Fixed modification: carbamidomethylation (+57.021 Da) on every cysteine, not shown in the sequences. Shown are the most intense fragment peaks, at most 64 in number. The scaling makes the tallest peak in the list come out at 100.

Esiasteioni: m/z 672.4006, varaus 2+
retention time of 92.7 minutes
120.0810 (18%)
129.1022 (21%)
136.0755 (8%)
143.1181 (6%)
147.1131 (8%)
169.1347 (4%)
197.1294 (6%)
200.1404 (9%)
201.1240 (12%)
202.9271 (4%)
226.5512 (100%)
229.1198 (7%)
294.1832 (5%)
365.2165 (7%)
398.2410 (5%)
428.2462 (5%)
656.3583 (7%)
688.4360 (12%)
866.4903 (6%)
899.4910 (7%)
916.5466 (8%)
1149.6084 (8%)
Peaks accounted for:
147.1131	y1 +K
294.1832	y2 +F
365.2165	y3 +A
688.4360	y6 +PIL
916.5466	y8 +LD
229.1198	b2 +DL
428.2462	b4 +AK
656.3583	b6 +LD
866.4903	b8 +PI
129.1022	y1-H2O
201.1240	a2
120.0810	imm F
Best match: DLAKLDPILAFK - 0.99
Modified residues: none
Molecular formula: C64H106N14O17
Calculated mass: 1342.7860 Da
Mass error: +0.5 ppm
Explained intensity: 43%
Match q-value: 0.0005
Neutral mass: 1342.787 Da
Cleavage: one end was not made by the enzyme
Stretches of unproven order: D1-L2, A3-K4, L5-D6, P7-I8

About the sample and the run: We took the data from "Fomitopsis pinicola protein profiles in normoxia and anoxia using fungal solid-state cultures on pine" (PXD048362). Derived from Fomitopsis pinicola. Digestion was done with trypsin. The instrument in this experiment was Orbitrap Exploris 480.